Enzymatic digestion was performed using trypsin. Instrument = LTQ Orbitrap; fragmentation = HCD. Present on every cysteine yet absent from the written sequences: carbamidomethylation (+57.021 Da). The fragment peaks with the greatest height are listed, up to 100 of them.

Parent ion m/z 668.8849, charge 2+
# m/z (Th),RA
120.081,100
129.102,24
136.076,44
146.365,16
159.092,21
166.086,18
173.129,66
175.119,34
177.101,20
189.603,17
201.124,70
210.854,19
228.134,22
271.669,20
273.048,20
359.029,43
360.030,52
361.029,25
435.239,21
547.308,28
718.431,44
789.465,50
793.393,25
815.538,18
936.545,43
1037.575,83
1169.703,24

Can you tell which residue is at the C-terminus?
Arginine, i.e. R.

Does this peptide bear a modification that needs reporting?
No modification to report.

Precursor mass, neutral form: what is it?
Using (m/z − 1.00728) × 2, the mass is 1335.755 Da.

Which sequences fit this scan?
SLVTFAGLLPYR (prob. 99%)

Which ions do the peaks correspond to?
120.08 → imm. F
1037.58 → y9
201.12 → b2
173.13 → a2
789.47 → b8
718.43 → y6
136.08 → imm. Y
936.55 → y8
175.12 → y1
435.24 → y3

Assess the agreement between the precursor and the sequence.
The deviation from the calculated m/z of 668.8848 is +0.1 ppm.

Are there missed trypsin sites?
It has none.